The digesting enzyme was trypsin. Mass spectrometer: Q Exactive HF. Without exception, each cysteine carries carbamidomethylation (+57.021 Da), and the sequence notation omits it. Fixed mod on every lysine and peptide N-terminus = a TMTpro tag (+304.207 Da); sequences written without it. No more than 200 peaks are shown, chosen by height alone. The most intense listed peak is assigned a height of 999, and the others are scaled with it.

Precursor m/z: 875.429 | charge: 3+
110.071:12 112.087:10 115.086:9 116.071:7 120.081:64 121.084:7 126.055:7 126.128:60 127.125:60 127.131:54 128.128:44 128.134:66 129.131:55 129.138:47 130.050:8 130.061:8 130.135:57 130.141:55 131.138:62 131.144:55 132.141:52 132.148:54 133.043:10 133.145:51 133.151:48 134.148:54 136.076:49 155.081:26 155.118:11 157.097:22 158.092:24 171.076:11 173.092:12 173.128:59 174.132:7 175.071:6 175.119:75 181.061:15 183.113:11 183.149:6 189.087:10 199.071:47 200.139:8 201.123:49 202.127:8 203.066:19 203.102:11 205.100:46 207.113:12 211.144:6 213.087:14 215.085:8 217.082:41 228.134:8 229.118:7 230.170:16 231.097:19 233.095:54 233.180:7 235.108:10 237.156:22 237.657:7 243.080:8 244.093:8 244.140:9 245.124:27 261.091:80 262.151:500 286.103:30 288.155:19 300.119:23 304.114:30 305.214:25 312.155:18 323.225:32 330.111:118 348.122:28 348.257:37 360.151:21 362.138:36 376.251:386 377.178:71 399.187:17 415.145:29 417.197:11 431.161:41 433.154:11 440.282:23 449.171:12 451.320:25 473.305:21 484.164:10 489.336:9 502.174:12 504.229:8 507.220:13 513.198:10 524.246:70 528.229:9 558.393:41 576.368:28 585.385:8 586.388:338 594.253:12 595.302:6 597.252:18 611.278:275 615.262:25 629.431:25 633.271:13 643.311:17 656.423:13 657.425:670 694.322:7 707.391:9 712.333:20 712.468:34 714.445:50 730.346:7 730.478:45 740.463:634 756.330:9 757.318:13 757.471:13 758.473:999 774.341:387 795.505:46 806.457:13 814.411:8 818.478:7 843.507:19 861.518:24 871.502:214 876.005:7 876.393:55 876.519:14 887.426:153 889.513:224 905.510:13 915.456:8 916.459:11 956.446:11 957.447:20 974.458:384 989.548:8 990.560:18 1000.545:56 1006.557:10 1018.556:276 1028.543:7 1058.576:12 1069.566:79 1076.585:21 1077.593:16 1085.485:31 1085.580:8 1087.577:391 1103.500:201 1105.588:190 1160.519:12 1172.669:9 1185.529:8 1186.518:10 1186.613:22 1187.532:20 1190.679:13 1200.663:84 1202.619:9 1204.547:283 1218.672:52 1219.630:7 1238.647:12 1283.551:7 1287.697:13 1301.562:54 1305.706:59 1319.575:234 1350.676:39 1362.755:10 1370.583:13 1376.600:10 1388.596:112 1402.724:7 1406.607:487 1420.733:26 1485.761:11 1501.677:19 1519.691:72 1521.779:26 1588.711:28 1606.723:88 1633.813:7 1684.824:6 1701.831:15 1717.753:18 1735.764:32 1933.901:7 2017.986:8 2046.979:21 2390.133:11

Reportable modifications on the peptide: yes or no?
No, none to report.

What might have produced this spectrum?
APLATMESLSDTESLYSFDSR [confident]

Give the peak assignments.
imm(R-17)	112.087
imm(F)	120.081
imm(F) M+1	121.084
reporter ion	126.128
reporter ion	127.125
reporter ion	127.131
reporter ion	128.128
reporter ion	128.134
reporter ion	129.131
reporter ion	129.138
reporter ion	130.135
reporter ion	130.141
reporter ion	131.138
reporter ion	131.144
reporter ion	132.141
reporter ion	132.148
reporter ion	133.145
reporter ion	133.151
reporter ion	134.148
imm(Y)	136.076
AT-18 internal	155.081
y1-17	158.092
AT internal	173.092
SL-28 internal	173.128
SL-28 internal M+1	174.132
SD-28 internal	175.071
y1	175.119
SL-18 internal	183.113
PL-28 internal	183.149
ES-28 internal	189.087
ES-18 internal	199.071
SL internal	201.123
SL internal M+1	202.127
SD internal	203.066
TE-28 internal	203.102
TM-28 internal	205.100
SF-28 internal	207.113
PL internal	211.144
TE-18 internal	213.087
TM-18 internal	215.085
ES internal	217.082
TE internal	231.097
TM internal	233.095
SF internal	235.108
ME-18 internal	243.080
y2-18	244.140
y2-17	245.124
ME internal	261.091
y2	262.151
SDT-18 internal	286.103
SLS internal	288.155
SDT internal	304.114
cleaved tag	305.214
MES-18 internal	330.111
MES internal	348.122
a1	348.257
y3-17	360.151
TME internal	362.138
b1	376.251
y3	377.178
ESLS internal	417.197
SDTE internal	433.154
TMES internal	449.171
b2	473.305
y4-17	507.220
YSFD internal	513.198
y4	524.246
a3	558.393
b3	586.388
y5-17	594.253
y5	611.278
a4	629.431
PLATME internal	643.311
b4	657.425
a5	730.478
b5-18	740.463
y6-18	756.330
y6-17	757.318
b5	758.473
y6	774.341
a6	861.518
b6-18	871.502
y7	887.426
b6	889.513
y8-18	956.446
y8	974.458
a7	990.560
b7-18	1000.545
b7	1018.556
a8	1077.593
y9-18	1085.485
b8-18	1087.577
y9	1103.500
b8	1105.588
y10-17	1187.532
a9	1190.679
b9-18	1200.663
y10	1204.547
b9	1218.672
b10-18	1287.697
y11-18	1301.562
b10	1305.706
y11	1319.575
y12-18	1388.596
b11-18	1402.724
y12	1406.607
b11	1420.733
y13-18	1501.677
y13	1519.691
b12	1521.779
y14-18	1588.711
y14	1606.723
y15-18	1717.753
y15	1735.764

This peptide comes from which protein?
Diacylglycerol lipase-alpha (Dagla, Q5YLM1), residues 777 to 797.

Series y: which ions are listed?
y1, y2, y3, y4, y5, y6, y7, y8, y9, y10, y11, y12, y13, y14 and y15.

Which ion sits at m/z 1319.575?
It is y11 at m/z 1319.575: the last 11 residues (DTESLYSFDSR), charge 1+.